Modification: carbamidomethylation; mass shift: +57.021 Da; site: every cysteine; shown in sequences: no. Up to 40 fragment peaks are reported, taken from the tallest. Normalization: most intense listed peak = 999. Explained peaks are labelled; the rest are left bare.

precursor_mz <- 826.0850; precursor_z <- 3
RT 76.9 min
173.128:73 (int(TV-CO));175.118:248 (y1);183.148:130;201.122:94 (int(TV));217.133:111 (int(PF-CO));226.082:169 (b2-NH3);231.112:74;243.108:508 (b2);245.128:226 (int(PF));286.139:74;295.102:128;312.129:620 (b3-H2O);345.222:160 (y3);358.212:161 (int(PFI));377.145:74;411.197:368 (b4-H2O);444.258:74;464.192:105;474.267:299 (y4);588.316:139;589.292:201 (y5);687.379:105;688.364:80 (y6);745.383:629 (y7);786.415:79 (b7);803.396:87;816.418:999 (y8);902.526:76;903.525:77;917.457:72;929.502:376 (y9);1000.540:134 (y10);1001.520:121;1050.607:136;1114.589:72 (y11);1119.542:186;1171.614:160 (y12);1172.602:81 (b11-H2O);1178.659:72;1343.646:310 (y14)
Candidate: NQSVPFIFTVGDGNAIAGVDEGLR, 0.99
Modifications: none
Theoretical neutral mass: 2475.2394 Da
Error: -2.5 ppm
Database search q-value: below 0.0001
Taxon: Phaeodactylum tricornutum
Observed mass: 2475.233 Da
Stretches of unproven order: N1-Q2, S3-I7, F8-V10, G11-D12, G22-L23

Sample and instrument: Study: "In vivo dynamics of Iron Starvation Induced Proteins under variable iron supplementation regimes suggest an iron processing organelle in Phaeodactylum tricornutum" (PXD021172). Organism: Phaeodactylum tricornutum. Sample details: material: cells. Proteolytic enzyme: trypsin. The data come from Q Exactive Plus.